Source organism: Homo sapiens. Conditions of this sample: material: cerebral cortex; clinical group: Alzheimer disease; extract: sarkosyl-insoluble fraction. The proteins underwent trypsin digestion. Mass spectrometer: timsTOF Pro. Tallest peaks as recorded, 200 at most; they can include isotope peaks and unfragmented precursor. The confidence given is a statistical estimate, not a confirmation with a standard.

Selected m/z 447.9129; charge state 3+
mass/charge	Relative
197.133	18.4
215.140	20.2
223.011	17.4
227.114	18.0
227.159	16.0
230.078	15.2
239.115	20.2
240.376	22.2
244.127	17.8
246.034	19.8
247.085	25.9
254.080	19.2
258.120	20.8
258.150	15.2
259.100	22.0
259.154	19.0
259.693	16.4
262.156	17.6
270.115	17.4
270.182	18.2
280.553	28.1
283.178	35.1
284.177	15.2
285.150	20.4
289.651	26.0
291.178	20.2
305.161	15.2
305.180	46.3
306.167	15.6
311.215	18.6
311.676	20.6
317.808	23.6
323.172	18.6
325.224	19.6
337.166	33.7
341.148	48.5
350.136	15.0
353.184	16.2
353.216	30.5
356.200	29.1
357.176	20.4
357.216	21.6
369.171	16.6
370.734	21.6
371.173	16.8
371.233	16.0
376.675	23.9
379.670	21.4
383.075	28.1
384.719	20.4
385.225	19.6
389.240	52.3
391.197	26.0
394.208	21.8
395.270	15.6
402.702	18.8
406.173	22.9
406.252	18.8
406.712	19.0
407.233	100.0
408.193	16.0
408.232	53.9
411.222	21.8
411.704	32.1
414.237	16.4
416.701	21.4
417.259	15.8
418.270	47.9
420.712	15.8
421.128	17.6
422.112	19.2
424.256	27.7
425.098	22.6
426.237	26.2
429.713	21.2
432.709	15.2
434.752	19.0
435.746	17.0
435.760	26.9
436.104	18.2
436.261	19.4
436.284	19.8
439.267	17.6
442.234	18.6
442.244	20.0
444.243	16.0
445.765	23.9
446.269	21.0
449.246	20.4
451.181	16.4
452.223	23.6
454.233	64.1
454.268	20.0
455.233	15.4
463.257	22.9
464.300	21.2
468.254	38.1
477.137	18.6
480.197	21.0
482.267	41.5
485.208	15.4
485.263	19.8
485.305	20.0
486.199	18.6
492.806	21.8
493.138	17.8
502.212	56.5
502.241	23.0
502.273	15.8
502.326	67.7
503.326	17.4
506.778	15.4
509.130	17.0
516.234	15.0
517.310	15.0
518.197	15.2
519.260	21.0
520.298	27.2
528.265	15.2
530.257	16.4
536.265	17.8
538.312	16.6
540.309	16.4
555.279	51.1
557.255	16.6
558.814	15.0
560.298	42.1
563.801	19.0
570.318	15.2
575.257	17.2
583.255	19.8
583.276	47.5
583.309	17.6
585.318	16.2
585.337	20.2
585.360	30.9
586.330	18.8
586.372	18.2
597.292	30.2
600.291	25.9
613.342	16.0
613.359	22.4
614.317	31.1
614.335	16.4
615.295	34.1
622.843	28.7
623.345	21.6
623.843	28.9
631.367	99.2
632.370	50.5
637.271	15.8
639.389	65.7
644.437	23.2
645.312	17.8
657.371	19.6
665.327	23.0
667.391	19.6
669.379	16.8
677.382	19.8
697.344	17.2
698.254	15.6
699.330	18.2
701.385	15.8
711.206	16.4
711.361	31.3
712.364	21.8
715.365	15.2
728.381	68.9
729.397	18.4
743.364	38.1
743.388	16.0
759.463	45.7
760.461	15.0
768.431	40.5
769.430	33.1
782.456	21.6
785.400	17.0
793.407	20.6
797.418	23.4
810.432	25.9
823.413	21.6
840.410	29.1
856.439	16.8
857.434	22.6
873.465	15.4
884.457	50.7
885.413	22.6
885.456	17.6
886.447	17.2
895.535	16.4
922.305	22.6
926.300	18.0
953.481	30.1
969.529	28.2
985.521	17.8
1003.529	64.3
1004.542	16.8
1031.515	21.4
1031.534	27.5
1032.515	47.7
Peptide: PGALDEKELIEK (firm, 99%)
Theoretical neutral mass: 1340.7187 Da | Bond coverage: 8 of 11 | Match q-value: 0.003 | Organism: Homo sapiens | Peptide ends: one end was not made by the enzyme | Order taken from the database: G2-A3, I10-K12
Fragment matches: 389.24 -> y3+, 502.33 -> y4+, 631.37 -> y5+, 759.46 -> y6+, 1003.53 -> y8+, 502.27 -> y8++, 558.81 -> y9++, 622.84 -> y11++, 454.23 -> b5+, 583.28 -> b6+, 711.36 -> b7+, 840.41 -> b8+, 420.71 -> b8++, 953.48 -> b9+, 258.15 -> y2-H2O+, 485.31 -> y4-NH3+, 613.36 -> y5-H2O+, 614.34 -> y5-NH3+, 435.75 -> y7-H2O++, 985.52 -> y8-H2O+, 585.32 -> y10-H2O++, 614.32 -> y11-NH3++, 411.70 -> b8-H2O++, 468.25 -> b9-H2O++, 426.24 -> a5+, 555.28 -> a6+, 442.24 -> p-NH3+++, 357.18 -> GALD internal, 485.26 -> ELIE internal, 502.21 -> DEKE internal, 455.23 -> b5+ isotope, 503.33 -> y4+ isotope, 623.35 -> y11++ isotope, 623.84 -> y11++ 2nd isotope, 632.37 -> y5+ isotope, 712.36 -> b7+ isotope, 760.46 -> y6+ isotope